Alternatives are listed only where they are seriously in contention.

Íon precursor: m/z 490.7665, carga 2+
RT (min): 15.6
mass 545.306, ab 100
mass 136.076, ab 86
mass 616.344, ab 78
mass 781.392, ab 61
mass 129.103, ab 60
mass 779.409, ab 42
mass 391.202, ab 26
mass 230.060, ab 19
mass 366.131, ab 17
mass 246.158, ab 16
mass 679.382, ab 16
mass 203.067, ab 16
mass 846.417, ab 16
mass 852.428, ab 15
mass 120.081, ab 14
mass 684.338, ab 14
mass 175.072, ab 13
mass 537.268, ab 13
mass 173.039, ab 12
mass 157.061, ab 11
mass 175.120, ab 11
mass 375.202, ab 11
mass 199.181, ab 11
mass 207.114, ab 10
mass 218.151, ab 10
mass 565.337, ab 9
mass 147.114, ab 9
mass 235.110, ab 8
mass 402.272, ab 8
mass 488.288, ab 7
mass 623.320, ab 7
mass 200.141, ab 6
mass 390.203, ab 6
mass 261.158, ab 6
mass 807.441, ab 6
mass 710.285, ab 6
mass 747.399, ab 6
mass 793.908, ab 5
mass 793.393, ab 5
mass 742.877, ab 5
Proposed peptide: KAPFFEGGK 0.99
Calculated mass: 979.5127 Da | Explained intensity: 29% | Bonds covered: 7 of 8 | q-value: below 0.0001 | Neutral mass: 979.518 Da
Ions assigned:
y7: 781.392
y1-H2O: 129.103
y7++: 391.202
y8: 852.428
F immonium: 120.081
y6: 684.338
y5: 537.268
y1: 147.114
b2: 200.141
y4: 390.203
y3: 261.158
Probably co-isolated: SDYAGLEAR (2+), giving y1 175.120, b2 203.067, y2 246.158, b3 366.131, y3 375.202, y4 488.288, y5 545.306, y6 616.344, y7 779.409

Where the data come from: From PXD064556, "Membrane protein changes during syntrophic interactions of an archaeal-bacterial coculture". Organisms in this study: Nitratidesulfovibrio vulgaris str. Hildenborough and Methanococcus maripaludis S2. Peptides were produced with trypsin as the protease. Fragment spectra were generated by HCD and measured on Orbitrap Exploris 480.